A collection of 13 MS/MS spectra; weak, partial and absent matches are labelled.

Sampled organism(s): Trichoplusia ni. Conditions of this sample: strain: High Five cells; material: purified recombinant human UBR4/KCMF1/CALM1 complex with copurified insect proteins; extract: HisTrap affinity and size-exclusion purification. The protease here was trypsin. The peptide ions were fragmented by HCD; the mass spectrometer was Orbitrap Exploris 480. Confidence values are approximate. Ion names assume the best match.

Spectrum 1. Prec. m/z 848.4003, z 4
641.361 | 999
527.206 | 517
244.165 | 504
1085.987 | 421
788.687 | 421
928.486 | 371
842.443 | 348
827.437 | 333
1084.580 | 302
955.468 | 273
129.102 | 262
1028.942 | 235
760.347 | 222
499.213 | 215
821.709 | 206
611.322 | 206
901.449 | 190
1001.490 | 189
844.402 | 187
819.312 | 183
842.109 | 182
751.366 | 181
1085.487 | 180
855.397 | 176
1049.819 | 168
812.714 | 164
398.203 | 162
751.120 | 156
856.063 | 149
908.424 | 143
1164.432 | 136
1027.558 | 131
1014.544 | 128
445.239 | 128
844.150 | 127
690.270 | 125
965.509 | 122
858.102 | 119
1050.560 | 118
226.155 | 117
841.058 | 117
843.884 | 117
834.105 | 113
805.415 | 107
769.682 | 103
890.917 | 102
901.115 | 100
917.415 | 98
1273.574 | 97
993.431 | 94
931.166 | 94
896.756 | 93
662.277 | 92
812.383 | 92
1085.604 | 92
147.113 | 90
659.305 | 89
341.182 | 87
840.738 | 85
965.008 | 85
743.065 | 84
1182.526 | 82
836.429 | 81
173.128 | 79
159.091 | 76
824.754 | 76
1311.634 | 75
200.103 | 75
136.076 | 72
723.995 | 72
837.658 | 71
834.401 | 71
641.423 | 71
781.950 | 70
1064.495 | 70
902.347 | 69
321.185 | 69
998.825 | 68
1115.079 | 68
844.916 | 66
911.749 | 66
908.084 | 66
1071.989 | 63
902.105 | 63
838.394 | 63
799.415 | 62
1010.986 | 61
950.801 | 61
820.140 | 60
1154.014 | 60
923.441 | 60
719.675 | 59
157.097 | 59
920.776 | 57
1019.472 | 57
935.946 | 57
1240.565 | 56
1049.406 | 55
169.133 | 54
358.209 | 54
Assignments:
  641.361 y6
  527.206 b4
  244.165 y2
  1085.987 b18 2+ 13C
  788.687 b20 3+
  928.486 y8
  827.437 y7
  1084.580 y10
  955.468 y25 3+
  129.102 y1-H2O
  1028.942 b17 2+
  499.213 a4
  821.709 b21 3+
  611.322 y11 2+
  901.449 y24 3+ 13C
  844.402 precursor-NH3 4+ 13C
  819.312 b6
  751.366 y26 4+ 13C
  1085.487 b18 2+
  855.397 b22 3+
  1049.819 b27 3+
  398.203 int PVSN
  751.120 y26 4+
  1164.432 b9
  1027.558 y9
  1014.544 y18 2+
  445.239 y4
  844.150 precursor-NH3 4+
  690.270 b5
  965.509 y17 2+ 13C
  858.102 y23 3+
  226.155 y2-H2O
  769.682 b19 3+
  901.115 y24 3+
  917.415 b23 3+
  1273.574 b22-H2O 2+
  993.431 b16 2+
  662.277 a5
  147.113 y1
  341.182 y3-NH3
  965.008 y17 2+
  743.065 y20 3+
  1182.526 b20 2+
  159.091 Imm-W
  200.103 int QA
  136.076 Imm-Y
  723.995 b18 3+
  902.347 b7-H2O
  321.185 y6 2+
  1154.014 b19 2+
  157.097 int GV
  1049.406 b8
  358.209 y3
Proposed peptide: C(+39.99)FVHYETEDQAVETRHALHGVTWPVSNPK
Certainty: moderate
Measured neutral mass: 3389.572 Da

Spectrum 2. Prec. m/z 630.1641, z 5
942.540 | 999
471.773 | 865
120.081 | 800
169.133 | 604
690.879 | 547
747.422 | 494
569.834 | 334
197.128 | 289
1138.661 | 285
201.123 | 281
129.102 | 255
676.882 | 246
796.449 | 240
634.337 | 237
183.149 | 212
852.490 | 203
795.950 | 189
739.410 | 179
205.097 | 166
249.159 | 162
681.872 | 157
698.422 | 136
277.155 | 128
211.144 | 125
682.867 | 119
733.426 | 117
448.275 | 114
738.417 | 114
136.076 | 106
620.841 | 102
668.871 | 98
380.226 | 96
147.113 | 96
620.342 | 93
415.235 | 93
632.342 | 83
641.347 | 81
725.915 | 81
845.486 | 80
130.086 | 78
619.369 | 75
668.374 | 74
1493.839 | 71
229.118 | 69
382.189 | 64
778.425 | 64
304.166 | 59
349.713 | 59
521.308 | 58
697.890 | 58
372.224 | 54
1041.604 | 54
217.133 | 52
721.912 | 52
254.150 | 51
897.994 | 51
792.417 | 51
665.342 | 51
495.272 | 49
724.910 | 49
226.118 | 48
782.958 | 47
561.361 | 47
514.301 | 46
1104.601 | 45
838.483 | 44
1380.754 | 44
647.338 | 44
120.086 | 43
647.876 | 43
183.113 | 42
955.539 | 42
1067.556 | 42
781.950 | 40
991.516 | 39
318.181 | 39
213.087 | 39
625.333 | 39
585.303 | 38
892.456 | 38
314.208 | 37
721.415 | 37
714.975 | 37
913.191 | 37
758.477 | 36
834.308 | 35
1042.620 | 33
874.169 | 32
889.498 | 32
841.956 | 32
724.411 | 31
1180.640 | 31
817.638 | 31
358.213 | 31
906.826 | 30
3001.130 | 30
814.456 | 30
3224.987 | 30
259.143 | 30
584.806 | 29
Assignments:
  942.540 y8
  471.773 y8 2+
  120.081 Imm-F
  169.133 int VP-CO
  690.879 b11 2+
  747.422 b12 2+
  569.834 y10 2+
  197.128 int VP
  1138.661 y10
  201.123 int TV
  129.102 y1-H2O
  796.449 b13 2+ 13C
  634.337 b10 2+
  183.149 int LP-CO
  852.490 b14 2+
  795.950 b13 2+
  205.097 int FG
  249.159 a2
  681.872 b11-H2O 2+
  698.422 y6
  277.155 b2
  211.144 int LP
  448.275 y4
  738.417 b12-H2O 2+
  136.076 Imm-Y
  380.226 y10 3+
  147.113 y1
  415.235 int PIFG
  845.486 y7
  130.086 y1-NH3
  619.369 y11 2+
  1493.839 b12
  382.189 int PFH
  304.166 int FGV
  349.713 y6 2+
  521.308 y9 2+
  1041.604 y9
  721.912 y13 2+ 13C
  254.150 int GVP
  495.272 int PFHI
  561.361 y5
  514.301 int PIFGV
  1380.754 b11
  647.876 y12 2+
  183.113 int TV-H2O
  1067.556 b8
  318.181 int IFG
  625.333 b10-H2O 2+
  585.303 b9 2+ 13C
  314.208 int TVI
  721.415 y13 2+
  358.213 b3-H2O
  259.143 b2-H2O
  584.806 b9 2+
Proposed peptide: LYVDRKYETVILPIFGVPVPFHISTIK at M+2
Certainty: very strong
PTMs: none | Bonds covered: 18 of 26 | Species: Trichoplusia ni | Measured neutral mass: 3145.784 Da (M+2 peak)

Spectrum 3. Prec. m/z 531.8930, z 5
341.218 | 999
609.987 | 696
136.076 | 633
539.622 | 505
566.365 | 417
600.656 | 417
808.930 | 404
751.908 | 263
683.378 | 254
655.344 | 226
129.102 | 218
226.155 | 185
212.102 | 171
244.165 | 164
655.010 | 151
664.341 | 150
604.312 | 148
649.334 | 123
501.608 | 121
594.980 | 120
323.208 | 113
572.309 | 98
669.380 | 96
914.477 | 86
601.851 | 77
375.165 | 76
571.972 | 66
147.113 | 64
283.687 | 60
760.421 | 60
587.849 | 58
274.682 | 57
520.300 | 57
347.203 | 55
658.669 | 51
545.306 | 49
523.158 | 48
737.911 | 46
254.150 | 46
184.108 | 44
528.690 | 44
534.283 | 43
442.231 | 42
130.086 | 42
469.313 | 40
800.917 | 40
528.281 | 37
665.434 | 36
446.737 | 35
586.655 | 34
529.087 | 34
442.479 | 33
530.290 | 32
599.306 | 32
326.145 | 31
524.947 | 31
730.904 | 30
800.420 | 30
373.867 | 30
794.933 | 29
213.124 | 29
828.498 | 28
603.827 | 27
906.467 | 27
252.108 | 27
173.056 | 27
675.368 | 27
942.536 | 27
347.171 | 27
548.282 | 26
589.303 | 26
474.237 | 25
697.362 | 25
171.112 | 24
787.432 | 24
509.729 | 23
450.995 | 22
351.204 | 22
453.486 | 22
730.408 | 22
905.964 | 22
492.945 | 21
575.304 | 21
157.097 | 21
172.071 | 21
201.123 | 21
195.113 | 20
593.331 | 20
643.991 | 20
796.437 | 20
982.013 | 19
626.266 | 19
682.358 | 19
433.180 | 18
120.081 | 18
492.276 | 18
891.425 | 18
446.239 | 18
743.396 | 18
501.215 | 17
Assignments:
  341.218 y3
  609.987 b14 3+
  136.076 Imm-Y
  539.622 b12 3+
  566.365 y5
  808.930 b12 2+
  751.908 b11 2+
  683.378 b10 2+
  129.102 y1-H2O
  226.155 y2-H2O
  212.102 int NP
  244.165 y2
  664.341 b15 3+
  649.334 y16 3+
  501.608 b11 3+
  323.208 y3-H2O
  572.309 b13 3+ 13C
  914.477 b14 2+
  601.851 b9 2+
  375.165 int PNY
  571.972 b13 3+
  147.113 y1
  283.687 y5 2+
  520.300 y9 2+
  347.203 y9 3+
  545.306 b8 2+
  184.108 int NP-CO
  130.086 y1-NH3
  469.313 y4
  800.917 b12-NH3 2+ 13C
  665.434 y6
  326.145 int NPN
  800.420 b12-NH3 2+
  828.498 y7
  906.467 b14-NH3 2+ 13C
  252.108 int HN
  942.536 y8
  474.237 int PNYV
  697.362 b16 3+
  171.112 y3 2+
  905.964 b14-NH3 2+
  172.071 b1
  195.113 int PP
  593.331 b9-NH3 2+
  743.396 b11-NH3 2+
Proposed peptide: (+43.01)-QLLRRHQNLYHNPNYVPKPPK
Certainty: moderate
Measured neutral mass: 2654.429 Da

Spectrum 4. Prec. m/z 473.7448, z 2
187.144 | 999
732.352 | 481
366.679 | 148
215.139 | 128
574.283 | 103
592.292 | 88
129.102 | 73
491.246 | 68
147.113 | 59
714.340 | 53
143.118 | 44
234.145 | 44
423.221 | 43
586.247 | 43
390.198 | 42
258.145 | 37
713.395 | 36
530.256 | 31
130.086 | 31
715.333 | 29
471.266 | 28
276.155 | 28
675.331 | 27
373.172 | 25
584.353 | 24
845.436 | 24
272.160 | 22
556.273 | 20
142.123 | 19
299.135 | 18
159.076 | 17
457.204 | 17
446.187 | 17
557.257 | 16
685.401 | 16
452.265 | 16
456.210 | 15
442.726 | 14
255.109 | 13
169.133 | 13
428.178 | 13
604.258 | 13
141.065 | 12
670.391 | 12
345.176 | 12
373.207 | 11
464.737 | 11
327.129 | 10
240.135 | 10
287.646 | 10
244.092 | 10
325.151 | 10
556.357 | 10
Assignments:
  187.144 a2
  732.352 y6
  366.679 y6 2+
  215.139 b2
  129.102 y1-H2O
  147.113 y1
  714.340 y6-H2O
  423.221 y7 2+
  390.198 y3
  258.145 y2-H2O
  130.086 y1-NH3
  276.155 y2
  675.331 y5
  373.172 y3-NH3
  845.436 y7
  272.160 b3
  457.204 int GD(+57.02)IN
  464.737 precursor-H2O 2+
  244.092 int NE
Proposed peptide: TLGD(+57.02)INEK
Certainty: moderate
Measured neutral mass: 945.475 Da

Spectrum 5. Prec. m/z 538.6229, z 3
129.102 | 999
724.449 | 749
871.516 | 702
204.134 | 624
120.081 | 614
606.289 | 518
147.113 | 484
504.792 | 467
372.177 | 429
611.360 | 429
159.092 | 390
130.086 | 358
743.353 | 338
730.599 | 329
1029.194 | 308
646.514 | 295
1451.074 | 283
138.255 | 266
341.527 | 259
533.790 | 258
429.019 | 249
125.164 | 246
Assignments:
  129.102 y1-H2O
  724.449 b6
  871.516 b7
  204.134 y2
  120.081 Imm-F
  606.289 y5
  147.113 y1
  504.792 b8 2+
  372.177 y6 2+
  611.360 b5
  159.092 Imm-W
  130.086 y1-NH3
  743.353 y6
Proposed peptide: (+43.01)-QGRILLFHWSEGK
Certainty: moderate
Measured neutral mass: 1612.847 Da

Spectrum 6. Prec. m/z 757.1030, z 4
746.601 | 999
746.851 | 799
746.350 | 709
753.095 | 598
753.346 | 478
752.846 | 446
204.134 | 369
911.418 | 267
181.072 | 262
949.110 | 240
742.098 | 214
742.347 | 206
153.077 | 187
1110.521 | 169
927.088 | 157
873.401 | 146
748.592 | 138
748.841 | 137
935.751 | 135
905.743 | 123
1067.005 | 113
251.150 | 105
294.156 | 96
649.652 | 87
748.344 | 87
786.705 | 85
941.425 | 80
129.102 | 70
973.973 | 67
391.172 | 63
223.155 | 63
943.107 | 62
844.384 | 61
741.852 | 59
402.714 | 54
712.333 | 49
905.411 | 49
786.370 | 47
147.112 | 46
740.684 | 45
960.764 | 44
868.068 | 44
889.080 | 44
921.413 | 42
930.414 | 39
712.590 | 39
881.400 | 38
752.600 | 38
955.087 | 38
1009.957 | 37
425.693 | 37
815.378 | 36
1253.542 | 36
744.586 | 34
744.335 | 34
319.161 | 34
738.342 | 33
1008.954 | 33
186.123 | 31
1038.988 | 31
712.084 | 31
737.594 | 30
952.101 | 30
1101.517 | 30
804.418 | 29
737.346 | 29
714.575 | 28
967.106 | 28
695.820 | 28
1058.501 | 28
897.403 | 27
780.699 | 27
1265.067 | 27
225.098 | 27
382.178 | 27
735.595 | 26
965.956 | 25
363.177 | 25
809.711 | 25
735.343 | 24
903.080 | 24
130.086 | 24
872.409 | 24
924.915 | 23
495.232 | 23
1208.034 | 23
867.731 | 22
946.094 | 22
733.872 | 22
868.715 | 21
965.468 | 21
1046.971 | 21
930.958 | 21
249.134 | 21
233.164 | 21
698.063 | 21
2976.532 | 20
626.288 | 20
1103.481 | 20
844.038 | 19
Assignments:
  753.095 precursor-NH3 4+ 13C
  753.346 precursor-NH3 4+ 13C2
  752.846 precursor-NH3 4+
  204.134 y2
  911.418 y26 3+
  181.072 b1
  949.110 y27 3+
  153.077 a1
  1110.521 y21 2+
  873.401 y25 3+
  1067.005 y20 2+
  294.156 b2
  649.652 y18 3+
  786.705 y22 3+ 13C
  941.425 b26 3+
  129.102 y1-H2O
  973.973 y18 2+
  391.172 b3-NH3
  844.384 y24 3+
  402.714 y7 2+
  712.333 y27 4+ 13C
  786.370 y22 3+
  147.112 y1
  740.684 y21 3+
  712.590 y27 4+ 13C2
  881.400 b17 2+
  752.600 precursor-H2O 4+
  815.378 y23 3+
  319.161 y3
  186.123 y2-H2O
  712.084 y27 4+
  1101.517 y21-H2O 2+
  804.418 y7
  1058.501 y20-NH3 2+
  903.080 b25 3+
  130.086 y1-NH3
  495.232 b4
  965.468 y18-NH3 2+
  1046.971 b20 2+
Proposed peptide: (+43.01)-HLNSSSHSGESPVREGGETTETRVEDGK
Certainty: moderate
Measured neutral mass: 3024.383 Da

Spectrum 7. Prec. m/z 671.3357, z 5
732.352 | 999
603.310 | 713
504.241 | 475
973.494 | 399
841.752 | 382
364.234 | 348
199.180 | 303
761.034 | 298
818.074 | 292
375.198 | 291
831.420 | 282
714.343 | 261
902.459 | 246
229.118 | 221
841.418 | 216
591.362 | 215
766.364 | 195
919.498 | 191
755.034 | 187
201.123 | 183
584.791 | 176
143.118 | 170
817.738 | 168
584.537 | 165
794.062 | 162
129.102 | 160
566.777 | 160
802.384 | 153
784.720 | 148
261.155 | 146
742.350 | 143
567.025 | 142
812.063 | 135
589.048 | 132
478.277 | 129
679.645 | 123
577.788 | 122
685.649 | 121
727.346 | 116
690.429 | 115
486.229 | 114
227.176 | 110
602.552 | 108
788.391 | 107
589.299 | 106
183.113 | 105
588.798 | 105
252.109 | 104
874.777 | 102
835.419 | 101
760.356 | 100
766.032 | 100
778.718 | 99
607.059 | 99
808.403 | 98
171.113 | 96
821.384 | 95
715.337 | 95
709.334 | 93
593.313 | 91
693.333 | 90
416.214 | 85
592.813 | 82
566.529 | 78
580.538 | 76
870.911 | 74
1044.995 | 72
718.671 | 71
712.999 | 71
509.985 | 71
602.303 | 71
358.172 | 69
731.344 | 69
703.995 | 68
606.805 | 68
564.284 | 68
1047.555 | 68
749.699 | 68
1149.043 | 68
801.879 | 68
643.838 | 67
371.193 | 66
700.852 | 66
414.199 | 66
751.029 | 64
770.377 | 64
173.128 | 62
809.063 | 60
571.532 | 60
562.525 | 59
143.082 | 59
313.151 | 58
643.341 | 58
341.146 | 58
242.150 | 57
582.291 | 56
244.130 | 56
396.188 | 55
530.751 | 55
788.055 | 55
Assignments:
  732.352 y6
  603.310 y5
  504.241 y4
  973.494 y9
  841.752 b23 3+ 13C
  364.234 b3
  199.180 a2
  761.034 b20 3+
  818.074 b22 3+ 13C
  375.198 y3
  831.420 y7
  714.343 y6-H2O
  902.459 y8
  229.118 int VE
  841.418 b23 3+
  591.362 b5
  919.498 b8
  201.123 int TV
  143.118 int VA-CO
  817.738 b22 3+
  794.062 b21 3+
  129.102 y1-H2O
  261.155 y2
  812.063 y22 3+
  478.277 b4
  690.429 b6
  486.229 y4-H2O
  227.176 b2
  183.113 int TV-H2O
  252.109 int HN
  171.113 int VA
  593.313 b10 2+ 13C
  416.214 y7 2+
  592.813 b10 2+
  358.172 y3-NH3
  1047.555 b9
  801.879 b14 2+
  643.838 b11 2+ 13C
  371.193 int AAVE
  700.852 b12 2+
  414.199 int PTNT
  173.128 int TV-CO
  143.082 int AA
  313.151 int PTN
  643.341 b11 2+
  242.150 int VAA
  244.130 y2-NH3
Proposed peptide: LIHNLVNDQHTN(+0.98)SDHKPTNTVAAVEVENNK
Certainty: moderate
Alternatives: LIHNLVNDQHTNSDHKPTN(+0.98)TVAAVEVENNK - very weak
Measured neutral mass: 3351.642 Da

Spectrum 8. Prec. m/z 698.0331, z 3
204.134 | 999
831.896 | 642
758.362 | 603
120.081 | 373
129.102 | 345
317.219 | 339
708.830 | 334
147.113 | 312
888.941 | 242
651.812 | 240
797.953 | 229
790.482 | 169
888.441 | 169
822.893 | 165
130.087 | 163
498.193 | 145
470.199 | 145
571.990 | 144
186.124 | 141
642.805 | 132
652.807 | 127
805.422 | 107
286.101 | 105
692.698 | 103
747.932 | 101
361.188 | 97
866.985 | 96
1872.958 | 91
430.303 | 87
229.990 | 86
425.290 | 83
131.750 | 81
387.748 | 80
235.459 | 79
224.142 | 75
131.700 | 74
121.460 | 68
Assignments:
  204.134 y2
  831.896 b15 2+
  758.362 b14 2+
  120.081 Imm-F
  129.102 y1-H2O
  317.219 y3
  708.830 b13 2+
  147.113 y1
  888.941 b16 2+ 13C
  651.812 b12 2+
  797.953 y14 2+
  790.482 y7
  888.441 b16 2+
  822.893 b15-H2O 2+
  130.087 y1-NH3
  498.193 b5
  470.199 a5
  186.124 y2-H2O
  642.805 b12-H2O 2+
  286.101 b3-H2O
  361.188 int NVF
  430.303 y4
Proposed peptide: DSTGHTFATRLN(+0.98)NVFIIGK
Certainty: strong
PTMs: deamidation on N12 | Bonds covered: 8 of 18 | Species: Trichoplusia ni | Measured neutral mass: 2091.077 Da

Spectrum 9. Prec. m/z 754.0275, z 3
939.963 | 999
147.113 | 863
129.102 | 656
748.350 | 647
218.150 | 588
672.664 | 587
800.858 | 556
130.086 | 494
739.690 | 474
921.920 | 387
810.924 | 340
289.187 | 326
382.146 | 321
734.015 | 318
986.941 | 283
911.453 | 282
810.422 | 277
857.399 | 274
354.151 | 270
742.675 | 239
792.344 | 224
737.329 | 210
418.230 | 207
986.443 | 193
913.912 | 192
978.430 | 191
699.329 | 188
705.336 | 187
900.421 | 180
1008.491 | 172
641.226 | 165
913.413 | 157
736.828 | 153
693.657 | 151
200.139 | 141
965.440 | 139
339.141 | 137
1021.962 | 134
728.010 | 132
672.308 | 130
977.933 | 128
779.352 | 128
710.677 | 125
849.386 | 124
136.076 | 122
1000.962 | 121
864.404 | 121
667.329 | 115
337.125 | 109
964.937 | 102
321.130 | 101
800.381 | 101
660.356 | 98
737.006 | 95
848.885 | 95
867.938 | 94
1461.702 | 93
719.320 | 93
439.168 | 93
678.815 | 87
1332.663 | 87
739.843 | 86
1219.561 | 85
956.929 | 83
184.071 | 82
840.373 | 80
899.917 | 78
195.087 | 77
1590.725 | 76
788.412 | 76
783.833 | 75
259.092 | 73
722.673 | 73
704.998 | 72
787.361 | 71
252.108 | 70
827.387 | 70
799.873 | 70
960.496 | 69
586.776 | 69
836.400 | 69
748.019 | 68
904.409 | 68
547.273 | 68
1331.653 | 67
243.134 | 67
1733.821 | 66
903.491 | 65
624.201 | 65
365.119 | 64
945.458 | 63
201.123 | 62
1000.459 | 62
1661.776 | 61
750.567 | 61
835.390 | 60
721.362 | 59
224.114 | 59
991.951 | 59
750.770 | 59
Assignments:
  939.963 y17 2+
  147.113 y1
  129.102 y1-H2O
  748.350 precursor-NH3 3+
  218.150 y2
  672.664 y18 3+
  800.858 b14 2+
  130.086 y1-NH3
  921.920 b16 2+
  810.924 y14 2+ 13C
  289.187 y3
  382.146 b3
  986.941 b17 2+ 13C
  911.453 y16 2+
  810.422 y14 2+
  857.399 b15 2+
  354.151 a3
  792.344 b14-NH3 2+
  737.329 b13 2+ 13C
  418.230 y4
  986.443 b17 2+
  913.912 b16-NH3 2+ 13C
  978.430 b17-NH3 2+ 13C
  1008.491 y18 2+
  641.226 b6
  913.413 b16-NH3 2+
  736.828 b13 2+
  200.139 y2-H2O
  1021.962 b18 2+
  672.308 b12 2+
  977.933 b17-NH3 2+
  710.677 y19 3+
  849.386 b15-NH3 2+ 13C
  660.356 y6
  848.885 b15-NH3 2+
  867.938 y15 2+
  439.168 b4
  1332.663 y11-NH3 13C
  195.087 int HG
  788.412 y7
  259.092 int EE
  252.108 int NH
  748.019 precursor-H2O 3+
  547.273 y5
  1331.653 y11-NH3
  243.134 int LE
  624.201 b6-NH3
  365.119 b3-NH3
  201.123 y2-NH3
  224.114 int NH-CO
Proposed peptide: (+43.01)-SNHGSDASLRQFEQLEEAAK
Certainty: strong
PTMs: carbamylation on the N-terminus | Bonds covered: 14 of 19 | Species: Trichoplusia ni | Measured neutral mass: 2259.061 Da

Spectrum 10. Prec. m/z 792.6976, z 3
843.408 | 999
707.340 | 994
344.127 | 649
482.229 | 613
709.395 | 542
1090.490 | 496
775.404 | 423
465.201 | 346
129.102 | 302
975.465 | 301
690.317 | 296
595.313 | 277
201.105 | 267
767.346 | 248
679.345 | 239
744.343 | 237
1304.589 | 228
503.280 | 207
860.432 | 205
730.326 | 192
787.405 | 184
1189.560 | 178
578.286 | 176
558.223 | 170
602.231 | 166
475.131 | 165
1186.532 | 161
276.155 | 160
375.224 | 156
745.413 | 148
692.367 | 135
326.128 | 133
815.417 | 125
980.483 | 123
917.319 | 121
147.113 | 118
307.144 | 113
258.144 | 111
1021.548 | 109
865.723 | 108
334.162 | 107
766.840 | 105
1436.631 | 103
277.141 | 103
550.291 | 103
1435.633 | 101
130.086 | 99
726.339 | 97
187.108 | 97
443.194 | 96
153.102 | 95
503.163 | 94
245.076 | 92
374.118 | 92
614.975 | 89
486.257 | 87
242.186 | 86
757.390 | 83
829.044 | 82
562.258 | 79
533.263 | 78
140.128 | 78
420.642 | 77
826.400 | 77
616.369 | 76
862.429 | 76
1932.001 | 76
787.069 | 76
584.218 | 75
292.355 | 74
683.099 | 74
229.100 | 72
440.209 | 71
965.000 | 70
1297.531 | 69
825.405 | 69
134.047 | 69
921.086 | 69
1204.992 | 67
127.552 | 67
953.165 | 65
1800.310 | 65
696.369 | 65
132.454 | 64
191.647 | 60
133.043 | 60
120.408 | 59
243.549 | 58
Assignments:
  843.408 b7
  344.127 int PMD
  1090.490 y9
  129.102 y1-H2O
  975.465 y8
  767.346 y13 2+ 13C
  744.343 b6
  1304.589 y11
  503.280 y4
  860.432 y7
  1189.560 y10
  558.223 int PMDVD
  475.131 int DDDE
  1186.532 b10
  276.155 y2
  375.224 y3
  745.413 y6
  815.417 a7
  147.113 y1
  258.144 y2-H2O
  766.840 y13 2+
  1436.631 y12 13C
  1435.633 y12
  130.086 y1-NH3
  726.339 b6-H2O
  443.194 int VPMD
  503.163 int EDEE
  374.118 int EDE
  486.257 b4
  242.186 b2
  616.369 y5
  825.405 b7-H2O
Proposed peptide: LKEDEEVPMDVDDDEIQVEK at M+1
Certainty: very strong
PTMs: none | Bonds covered: 16 of 19 | Species: Trichoplusia ni | Measured neutral mass: 2375.071 Da (M+1 peak)

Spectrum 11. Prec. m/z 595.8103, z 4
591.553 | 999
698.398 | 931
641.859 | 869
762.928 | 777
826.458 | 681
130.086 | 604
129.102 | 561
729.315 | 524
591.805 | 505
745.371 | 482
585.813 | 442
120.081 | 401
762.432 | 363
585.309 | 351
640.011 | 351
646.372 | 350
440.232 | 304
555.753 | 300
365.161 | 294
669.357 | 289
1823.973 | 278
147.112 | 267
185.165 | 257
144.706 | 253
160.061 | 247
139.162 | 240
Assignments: nothing assigned
Proposed peptide: no reliable match
Measured neutral mass: 2379.212 Da

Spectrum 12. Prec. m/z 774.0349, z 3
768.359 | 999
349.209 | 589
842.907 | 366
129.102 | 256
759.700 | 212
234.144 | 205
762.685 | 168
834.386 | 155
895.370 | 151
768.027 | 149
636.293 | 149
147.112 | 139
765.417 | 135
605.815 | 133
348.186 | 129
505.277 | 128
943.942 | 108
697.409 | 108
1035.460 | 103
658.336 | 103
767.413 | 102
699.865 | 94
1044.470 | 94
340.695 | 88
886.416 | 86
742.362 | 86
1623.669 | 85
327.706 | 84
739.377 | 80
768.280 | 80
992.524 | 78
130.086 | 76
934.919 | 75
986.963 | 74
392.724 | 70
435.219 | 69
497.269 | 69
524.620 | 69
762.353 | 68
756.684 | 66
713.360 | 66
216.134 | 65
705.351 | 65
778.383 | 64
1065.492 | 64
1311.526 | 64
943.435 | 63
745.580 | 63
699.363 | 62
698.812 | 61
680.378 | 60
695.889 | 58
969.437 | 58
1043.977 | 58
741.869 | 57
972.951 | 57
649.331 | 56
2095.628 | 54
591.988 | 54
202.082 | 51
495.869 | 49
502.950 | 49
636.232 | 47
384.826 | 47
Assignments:
  768.359 precursor-NH3 3+
  349.209 b5 2+
  842.907 b15 2+
  129.102 y1-H2O
  234.144 y2
  834.386 b15-NH3 2+
  895.370 y9
  768.027 precursor-H2O 3+
  636.293 y6
  147.112 y1
  605.815 b10 2+
  348.186 y3
  505.277 b8 2+
  943.942 b17 2+ 13C
  697.409 b5
  1035.460 b19-NH3 2+
  767.413 b6-NH3
  1044.470 b19 2+ 13C
  340.695 b5-NH3 2+
  886.416 b16 2+
  1623.669 y16
  992.524 b8-NH3
  130.086 y1-NH3
  934.919 b17-NH3 2+
  986.963 b18 2+
  392.724 b6 2+
  435.219 y4
  713.360 b12 2+
  216.134 y2-H2O
  1311.526 y13
  943.435 b17 2+
  680.378 b5-NH3
  1043.977 b19 2+
  741.869 b13 2+
  649.331 b11 2+
  202.082 int SN
Proposed peptide: (+43.01)-RIRIDSPQSNSQGSDSNSNSK
Certainty: weak
Measured neutral mass: 2319.083 Da

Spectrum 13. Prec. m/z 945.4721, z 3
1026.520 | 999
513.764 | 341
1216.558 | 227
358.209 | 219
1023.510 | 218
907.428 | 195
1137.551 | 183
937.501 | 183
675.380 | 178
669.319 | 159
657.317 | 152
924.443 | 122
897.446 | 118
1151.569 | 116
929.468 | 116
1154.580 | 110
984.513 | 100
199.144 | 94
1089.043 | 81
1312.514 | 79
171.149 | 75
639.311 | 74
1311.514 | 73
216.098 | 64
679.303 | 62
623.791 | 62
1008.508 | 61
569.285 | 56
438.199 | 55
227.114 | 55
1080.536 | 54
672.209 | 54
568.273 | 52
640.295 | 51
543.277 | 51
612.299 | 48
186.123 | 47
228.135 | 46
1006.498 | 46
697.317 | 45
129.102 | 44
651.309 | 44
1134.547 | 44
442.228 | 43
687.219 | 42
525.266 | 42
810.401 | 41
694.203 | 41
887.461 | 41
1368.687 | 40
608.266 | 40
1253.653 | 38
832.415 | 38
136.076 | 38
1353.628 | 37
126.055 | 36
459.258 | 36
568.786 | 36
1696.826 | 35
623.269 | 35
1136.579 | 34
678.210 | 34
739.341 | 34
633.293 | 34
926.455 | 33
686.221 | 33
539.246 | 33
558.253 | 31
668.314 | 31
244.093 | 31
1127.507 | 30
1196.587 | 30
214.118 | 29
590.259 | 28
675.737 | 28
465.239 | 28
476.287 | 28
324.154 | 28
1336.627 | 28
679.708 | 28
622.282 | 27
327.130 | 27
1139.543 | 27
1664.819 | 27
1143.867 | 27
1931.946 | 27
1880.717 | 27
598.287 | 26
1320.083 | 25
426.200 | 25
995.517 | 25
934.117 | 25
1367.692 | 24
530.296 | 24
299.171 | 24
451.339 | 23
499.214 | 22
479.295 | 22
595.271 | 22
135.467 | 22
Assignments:
  1026.520 y10
  513.764 y10 2+
  358.209 y3
  1137.551 y11-NH3
  657.317 b6
  929.468 y9
  1154.580 y11
  199.144 b2
  1089.043 y21 2+
  171.149 a2
  639.311 b6-H2O
  216.098 int NT
  1008.508 y10-H2O
  569.285 y11-NH3 2+
  438.199 int NPPE
  1080.536 y21-NH3 2+
  568.273 int PPSSQA
  640.295 b6-NH3
  543.277 b5
  186.123 int NV-CO
  228.135 int LN
  129.102 y1-H2O
  442.228 b4
  525.266 b5-H2O
  1368.687 y13 13C
  1253.653 y12
  832.415 y8
  1353.628 b13
  459.258 y4
  568.786 y11-H2O 2+
  1136.579 y11-H2O
  539.246 int PPENT
  244.093 int EN
  1196.587 y23 2+
  214.118 int NV
  465.239 y9 2+
  324.154 int PPE
  1367.692 y13
  530.296 y5
  299.171 int ALN
Proposed peptide: VVENTNPPENTSALNVQPPSSQATPNK at M+1
Certainty: very strong
PTMs: none | Bonds covered: 14 of 26 | Species: Trichoplusia ni | Measured neutral mass: 2833.394 Da (M+1 peak)